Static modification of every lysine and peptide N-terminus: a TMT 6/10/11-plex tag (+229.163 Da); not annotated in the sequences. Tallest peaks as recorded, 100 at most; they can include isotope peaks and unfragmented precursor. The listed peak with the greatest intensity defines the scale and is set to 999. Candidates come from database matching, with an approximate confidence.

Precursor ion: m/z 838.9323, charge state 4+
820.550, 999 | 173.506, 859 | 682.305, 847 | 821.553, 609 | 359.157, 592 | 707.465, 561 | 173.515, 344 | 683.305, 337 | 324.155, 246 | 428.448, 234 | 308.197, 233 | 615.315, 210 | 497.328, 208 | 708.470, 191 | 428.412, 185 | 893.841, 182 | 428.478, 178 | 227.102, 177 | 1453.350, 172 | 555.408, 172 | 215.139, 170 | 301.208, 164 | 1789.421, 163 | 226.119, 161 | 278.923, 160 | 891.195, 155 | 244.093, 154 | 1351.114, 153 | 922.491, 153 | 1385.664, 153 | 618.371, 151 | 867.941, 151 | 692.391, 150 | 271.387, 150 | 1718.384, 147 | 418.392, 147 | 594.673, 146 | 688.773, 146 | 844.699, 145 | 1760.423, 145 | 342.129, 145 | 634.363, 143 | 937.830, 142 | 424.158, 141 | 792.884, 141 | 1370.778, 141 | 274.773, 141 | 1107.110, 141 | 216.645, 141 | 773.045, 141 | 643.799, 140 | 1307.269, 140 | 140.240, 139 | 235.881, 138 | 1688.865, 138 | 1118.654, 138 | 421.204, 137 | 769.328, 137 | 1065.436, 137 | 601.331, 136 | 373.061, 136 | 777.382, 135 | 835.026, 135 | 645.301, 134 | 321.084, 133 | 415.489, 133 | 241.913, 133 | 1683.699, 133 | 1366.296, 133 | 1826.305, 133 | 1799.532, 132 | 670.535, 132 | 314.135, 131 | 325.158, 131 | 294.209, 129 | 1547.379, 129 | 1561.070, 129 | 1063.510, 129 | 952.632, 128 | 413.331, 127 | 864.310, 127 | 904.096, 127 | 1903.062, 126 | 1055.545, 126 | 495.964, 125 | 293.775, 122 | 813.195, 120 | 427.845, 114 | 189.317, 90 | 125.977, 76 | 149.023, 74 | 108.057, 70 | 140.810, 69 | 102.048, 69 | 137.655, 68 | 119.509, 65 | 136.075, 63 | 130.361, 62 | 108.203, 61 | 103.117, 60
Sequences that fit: {"APVPLLPPLPPPPPEPESSEDPTSPPEPQD": "weak, 60%", "none of these": "weak, 40%"}
Neutral mass: 3351.700 Da
Assigned peaks:
244.093	y2-H2O
301.208	b1
308.197	internal-LPP
314.135	internal-PES
324.155	internal-PPE
342.129	y3-NH3
359.157	y3
497.328	b3
615.315	internal-PPPPPE
682.305	y6
683.305	y6 13C
707.465	b5
708.470	b5 13C
820.550	b6
821.553	b6 13C
1065.436	y10-NH3

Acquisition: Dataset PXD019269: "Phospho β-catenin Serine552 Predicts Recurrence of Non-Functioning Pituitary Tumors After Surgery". Sampled organism(s): Homo sapiens. Conditions of this sample: material: pituitary tumour tissue; clinical group: non-functioning pituitary tumour; extract: TiO2 phosphopeptide enrichment; tmt channels: non-invasive/non-recurrent (126), invasive (127, 129), recurrent (130); fraction: bRPLC fraction 12. Proteins were digested with trypsin. Setup: LTQ Orbitrap, HCD.